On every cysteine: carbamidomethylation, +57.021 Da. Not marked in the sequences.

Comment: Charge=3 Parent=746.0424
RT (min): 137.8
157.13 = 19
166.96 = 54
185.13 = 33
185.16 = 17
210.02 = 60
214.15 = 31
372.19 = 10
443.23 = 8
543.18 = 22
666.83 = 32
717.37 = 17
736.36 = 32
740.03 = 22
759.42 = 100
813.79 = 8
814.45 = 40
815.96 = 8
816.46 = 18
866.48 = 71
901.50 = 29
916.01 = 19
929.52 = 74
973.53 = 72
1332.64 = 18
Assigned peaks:
- 157.13: a2
- 185.13: b2
- 443.23: b5
- 666.83: b13(2+)
- 740.03: p-H2O(3+)
- 1332.64: b13
Best match: LANGSIYQGQRGSQPLFEDR [0.60]

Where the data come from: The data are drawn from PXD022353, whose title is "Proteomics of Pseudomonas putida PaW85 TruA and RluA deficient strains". The sample under study is from Pseudomonas putida KT2440. Sample conditions: strain: PaW85 (KT2440 isogenic); material: whole cells; genotype: rluA deletion; medium: M9 glucose + casamino acids; time: mid-log phase. For digestion, trypsin was used. The mass spectrometer used for acquisition was LTQ Orbitrap XL.